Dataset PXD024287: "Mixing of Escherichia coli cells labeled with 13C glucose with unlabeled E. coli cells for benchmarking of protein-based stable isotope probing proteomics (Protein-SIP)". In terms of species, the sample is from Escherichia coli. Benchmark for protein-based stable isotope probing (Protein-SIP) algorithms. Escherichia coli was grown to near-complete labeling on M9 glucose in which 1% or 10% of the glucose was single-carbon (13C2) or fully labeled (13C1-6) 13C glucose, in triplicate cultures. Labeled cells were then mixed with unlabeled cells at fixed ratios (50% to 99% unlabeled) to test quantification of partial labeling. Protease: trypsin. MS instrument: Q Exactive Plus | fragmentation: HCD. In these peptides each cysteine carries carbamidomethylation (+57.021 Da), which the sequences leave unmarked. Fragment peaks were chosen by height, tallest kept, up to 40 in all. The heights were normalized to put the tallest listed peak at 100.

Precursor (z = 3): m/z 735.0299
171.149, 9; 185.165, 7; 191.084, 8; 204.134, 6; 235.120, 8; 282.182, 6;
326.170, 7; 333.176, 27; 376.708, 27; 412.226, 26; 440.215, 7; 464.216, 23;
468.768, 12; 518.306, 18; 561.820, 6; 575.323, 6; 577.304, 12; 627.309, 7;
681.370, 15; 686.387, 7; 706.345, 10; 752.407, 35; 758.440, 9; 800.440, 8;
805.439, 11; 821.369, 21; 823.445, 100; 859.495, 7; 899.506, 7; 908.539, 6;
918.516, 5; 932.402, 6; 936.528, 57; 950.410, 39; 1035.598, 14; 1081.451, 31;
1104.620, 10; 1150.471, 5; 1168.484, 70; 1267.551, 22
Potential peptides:
1. HPAVIYAALVSMEDELMGEK, 99%
Molecular formula: C97H155N23O31S2 | Monoisotopic mass: 2202.0701 Da | Share of listed intensity explained: 86% | From protein: Enterobactin synthase component E (entE, Q8XBV3) | Protein positions: 454-473 | Neutral mass: 2202.068 Da | Residues the ladder does not order: H1-P2, A3-I5, G18-K20
Annotated peaks: 235.120 -> b2, 333.176 -> y3, 376.708 -> b7^2+, 412.226 -> b8^2+, 464.216 -> y4, 468.768 -> b9^2+, 518.306 -> b5, 561.820 -> b11^2+, 577.304 -> y5, 681.370 -> b6, 706.345 -> y6, 752.407 -> b7, 805.439 -> b8-18, 821.369 -> y7, 823.445 -> b8, 908.539 -> a9, 918.516 -> b9-18, 932.402 -> y8-18, 936.528 -> b9, 950.410 -> y8, 1035.598 -> b10, 1081.451 -> y9, 1104.620 -> b11-18, 1150.471 -> y10-18, 1168.484 -> y10, 1267.551 -> y11